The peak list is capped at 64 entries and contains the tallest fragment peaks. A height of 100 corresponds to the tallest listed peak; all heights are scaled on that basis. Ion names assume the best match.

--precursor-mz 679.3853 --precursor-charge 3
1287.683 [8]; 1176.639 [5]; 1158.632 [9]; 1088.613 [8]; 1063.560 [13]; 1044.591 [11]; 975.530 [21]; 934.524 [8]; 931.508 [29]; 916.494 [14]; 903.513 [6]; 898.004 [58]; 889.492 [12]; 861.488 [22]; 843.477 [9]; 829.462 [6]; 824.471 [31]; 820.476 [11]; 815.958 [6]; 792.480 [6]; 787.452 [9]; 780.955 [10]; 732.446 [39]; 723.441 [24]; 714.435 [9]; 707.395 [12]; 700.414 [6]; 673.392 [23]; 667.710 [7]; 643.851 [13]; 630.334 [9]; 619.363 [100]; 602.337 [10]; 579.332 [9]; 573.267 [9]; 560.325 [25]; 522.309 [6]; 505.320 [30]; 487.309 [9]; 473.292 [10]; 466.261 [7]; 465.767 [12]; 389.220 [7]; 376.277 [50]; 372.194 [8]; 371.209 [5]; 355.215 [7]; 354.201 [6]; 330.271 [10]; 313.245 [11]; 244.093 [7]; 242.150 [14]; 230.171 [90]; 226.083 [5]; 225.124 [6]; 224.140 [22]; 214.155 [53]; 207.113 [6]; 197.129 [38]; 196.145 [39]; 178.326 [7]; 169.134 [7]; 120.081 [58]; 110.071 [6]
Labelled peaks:
y3 619.363
tag ion 230.171
F immonium 120.081
y11²⁺ 898.004
a2 214.155
y1 376.277
y4 732.446
y10²⁺ 824.471
y2 505.320
b6-NH3 931.508
int(SDK(tmt)) 560.325
y8²⁺ 723.441
b2-H2O 224.140
y5 861.488
y6 975.530
b2 242.150
b9-H2O²⁺ 643.851
b6-H2O²⁺ 465.767
y11-NH3²⁺ 889.492
int(FSDK(tmt)) 707.395
b7-NH3 1044.591
int(DK(tmt)) 473.292
y9²⁺ 780.955
y3-NH3 602.337
y2-H2O 487.309
y4-H2O 714.435
y5-H2O 843.477
b8-NH3 1158.632
b8-H2O²⁺ 579.332
b5-H2O 573.267
b9-NH3 1287.683
b3-NH3 372.194
y7 1088.613
b3 389.220
int(NE) 244.093
b6-NH3²⁺ 466.261
b7-H2O²⁺ 522.309
y10-NH3²⁺ 815.958
b2-NH3 225.124
b3-H2O 371.209
int(NE-H2O) 226.083
What it could be:
* QLFSDK(tmt)LNEINEK(tmt) [99%]
Molecular formula: C85[13C]8H152N20[15N]2O28
Calculated mass: 2035.1356 Da
Intensity explained: 77%
From protein: Carbamoyl-phosphate synthase [ammonia], mitochondrial (CPS1, P31327)
Position in protein: 548-560
Taxon: Homo sapiens
Precursor neutral mass: 2035.134 Da
Stretches of unproven order: Q1-L2

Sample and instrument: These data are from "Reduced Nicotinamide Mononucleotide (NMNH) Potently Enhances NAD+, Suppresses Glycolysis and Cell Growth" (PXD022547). The sample was obtained from Homo sapiens. Sample details: material: cultured cells. The peptides result from digestion with trypsin. Note that the data were acquired on Orbitrap Fusion Lumos with HCD fragmentation.